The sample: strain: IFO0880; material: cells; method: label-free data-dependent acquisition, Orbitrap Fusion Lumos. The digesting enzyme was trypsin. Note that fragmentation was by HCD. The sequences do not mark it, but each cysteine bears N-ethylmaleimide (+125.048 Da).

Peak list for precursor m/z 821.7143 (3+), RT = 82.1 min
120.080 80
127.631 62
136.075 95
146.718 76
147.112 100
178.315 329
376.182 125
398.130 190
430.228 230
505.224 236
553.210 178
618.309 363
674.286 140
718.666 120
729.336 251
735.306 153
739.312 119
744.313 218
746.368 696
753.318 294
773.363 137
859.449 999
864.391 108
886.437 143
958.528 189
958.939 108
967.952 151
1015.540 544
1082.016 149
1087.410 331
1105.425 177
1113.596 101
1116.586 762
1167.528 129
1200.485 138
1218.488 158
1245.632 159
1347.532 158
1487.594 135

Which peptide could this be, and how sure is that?
EGNDLYHEM(ox)IETGVIQLENDK, very strong, 99%

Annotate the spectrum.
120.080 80 unassigned
127.631 62 unassigned
136.075 95 Y immonium
146.718 76 unassigned
147.112 100 y1
178.315 329 unassigned
376.182 125 y3
398.130 190 b4-18
430.228 230 y7(2+)
505.224 236 y4
553.210 178 b9(2+)
618.309 363 y5
674.286 140 b11(2+)
718.666 120 unassigned
729.336 251 y6-17
735.306 153 unassigned
739.312 119 unassigned
744.313 218 b13-18(2+)
746.368 696 y6
753.318 294 b13(2+)
773.363 137 unassigned
859.449 999 y7
864.391 108 unassigned
886.437 143 y15(2+)
958.528 189 y8
958.939 108 unassigned
967.952 151 y16(2+)
1015.540 544 y9
1082.016 149 y18(2+)
1087.410 331 b9-18
1105.425 177 b9
1113.596 101 unassigned
1116.586 762 y10
1167.528 129 unassigned
1200.485 138 b10-18
1218.488 158 unassigned
1245.632 159 y11
1347.532 158 b11
1487.594 135 b13-18

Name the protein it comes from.
ATP synthase subunit beta (RHTO0S_15e02234g, A0A061BL56, Rhodotorula toruloides), residues 250 to 270 (other genes whose proteins hold it: 2).